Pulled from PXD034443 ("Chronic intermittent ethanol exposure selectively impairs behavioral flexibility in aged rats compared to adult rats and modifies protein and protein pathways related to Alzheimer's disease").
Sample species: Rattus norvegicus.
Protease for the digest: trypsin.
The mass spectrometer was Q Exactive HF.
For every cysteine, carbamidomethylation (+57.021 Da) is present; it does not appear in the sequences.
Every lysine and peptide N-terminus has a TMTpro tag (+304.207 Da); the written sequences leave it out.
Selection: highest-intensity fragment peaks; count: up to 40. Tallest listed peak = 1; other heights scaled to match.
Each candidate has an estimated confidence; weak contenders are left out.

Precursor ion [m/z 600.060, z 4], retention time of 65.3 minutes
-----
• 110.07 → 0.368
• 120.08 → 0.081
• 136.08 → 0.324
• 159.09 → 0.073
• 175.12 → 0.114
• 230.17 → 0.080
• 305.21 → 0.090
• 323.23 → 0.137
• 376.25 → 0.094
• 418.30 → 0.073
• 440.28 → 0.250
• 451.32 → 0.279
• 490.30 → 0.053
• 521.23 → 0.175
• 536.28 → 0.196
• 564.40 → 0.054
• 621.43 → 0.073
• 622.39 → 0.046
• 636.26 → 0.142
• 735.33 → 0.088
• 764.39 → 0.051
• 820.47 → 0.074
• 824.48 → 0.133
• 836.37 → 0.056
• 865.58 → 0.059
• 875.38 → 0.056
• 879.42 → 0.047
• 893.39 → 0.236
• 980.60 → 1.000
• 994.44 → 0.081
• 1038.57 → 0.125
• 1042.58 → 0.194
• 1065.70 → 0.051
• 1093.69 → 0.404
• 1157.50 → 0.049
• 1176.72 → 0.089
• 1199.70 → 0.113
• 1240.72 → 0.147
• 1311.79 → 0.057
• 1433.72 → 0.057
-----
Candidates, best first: {"KGADIM(+15.99)YTGTVDCWR": 0.99}
PTMs: oxidation on M6
Elemental formula: C92[13C]14H167N23[15N]4O31S2
Theoretical neutral mass: 2396.2114 Da
Share of listed intensity explained: 55%
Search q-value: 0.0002
Protein: ADP/ATP translocase 1 (Slc25a4, Q05962)
Taxon: Rattus norvegicus
Explained peaks: 136.08: imm Y, 159.09: imm W, 175.12: y1, 305.21: intact tag, 521.23: y3, 636.26: y4, 735.33: y5, 836.37: y6, 865.58: b3, 875.38: y7-H2O, 893.39: y7, 980.60: b4, 994.44: y8, 1065.70: a5, 1093.69: b5, 1157.50: y9, 1176.72: b6-CH4SO, 1240.72: b6